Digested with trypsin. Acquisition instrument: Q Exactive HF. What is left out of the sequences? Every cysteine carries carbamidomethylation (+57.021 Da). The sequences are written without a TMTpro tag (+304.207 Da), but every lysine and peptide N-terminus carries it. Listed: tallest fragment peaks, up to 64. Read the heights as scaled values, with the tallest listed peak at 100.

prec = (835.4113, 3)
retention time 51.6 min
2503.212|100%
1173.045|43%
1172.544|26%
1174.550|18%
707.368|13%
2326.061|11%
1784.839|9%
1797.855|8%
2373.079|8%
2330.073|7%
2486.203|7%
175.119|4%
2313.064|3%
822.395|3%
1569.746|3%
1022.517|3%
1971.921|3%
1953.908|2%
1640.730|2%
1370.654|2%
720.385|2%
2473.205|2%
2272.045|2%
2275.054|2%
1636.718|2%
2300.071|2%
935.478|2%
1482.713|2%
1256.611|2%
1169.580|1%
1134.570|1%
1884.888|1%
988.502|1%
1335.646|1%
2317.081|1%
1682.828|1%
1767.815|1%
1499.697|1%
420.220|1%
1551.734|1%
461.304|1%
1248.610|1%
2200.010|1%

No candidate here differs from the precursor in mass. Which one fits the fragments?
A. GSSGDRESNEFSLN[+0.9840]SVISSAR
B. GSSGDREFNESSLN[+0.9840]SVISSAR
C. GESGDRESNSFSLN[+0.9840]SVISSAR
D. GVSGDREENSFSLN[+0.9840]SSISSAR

Candidate D, GVSGDREENSFSLN[+0.9840]SSISSAR. Series b and y, matched ions: 4 for A, 4 for B, 4 for C and 22 for D.

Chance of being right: 99%
Peak identities: {"175.119": "y1", "420.220": "y4", "707.368": "y7", "822.395": "y8", "935.478": "y9", "1022.517": "y10", "1169.580": "y11", "1256.611": "y12", "1370.654": "y13", "1499.697": "y14", "1784.839": "y16", "461.304": "b2", "720.385": "b5", "1134.570": "b8", "1248.610": "b9", "1335.646": "b10", "1482.713": "b11", "1569.746": "b12", "1682.828": "b13", "1797.855": "b14", "1884.888": "b15", "1971.921": "b16", "1767.815": "y16-NH3", "988.502": "b7-NH3", "1551.734": "b12-H2O", "1953.908": "b16-H2O", "2313.064": "b20-NH3"}